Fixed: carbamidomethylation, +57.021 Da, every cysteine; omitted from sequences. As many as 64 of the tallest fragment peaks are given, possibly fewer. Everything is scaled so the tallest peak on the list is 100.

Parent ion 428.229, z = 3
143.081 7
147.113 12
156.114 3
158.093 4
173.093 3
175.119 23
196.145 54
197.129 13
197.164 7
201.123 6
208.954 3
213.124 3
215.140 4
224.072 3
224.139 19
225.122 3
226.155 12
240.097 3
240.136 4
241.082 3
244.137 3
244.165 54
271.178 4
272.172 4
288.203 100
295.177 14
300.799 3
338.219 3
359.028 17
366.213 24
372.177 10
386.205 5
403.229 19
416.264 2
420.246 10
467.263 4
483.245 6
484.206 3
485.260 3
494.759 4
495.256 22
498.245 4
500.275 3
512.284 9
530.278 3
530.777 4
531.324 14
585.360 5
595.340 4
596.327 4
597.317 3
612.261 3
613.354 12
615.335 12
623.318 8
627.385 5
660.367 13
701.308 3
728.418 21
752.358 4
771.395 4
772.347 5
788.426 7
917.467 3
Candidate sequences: no reliable match

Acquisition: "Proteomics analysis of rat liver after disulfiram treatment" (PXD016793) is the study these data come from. Sample origin: Rattus norvegicus. Recorded for this sample: strain: Sprague-Dawley; material: liver; treatment: none (standard diet alone); dose: 0 mg/kg body weight; medium: standard diet; time: 12 weeks. The digesting enzyme was trypsin. Instrument and fragmentation method: Q Exactive, HCD.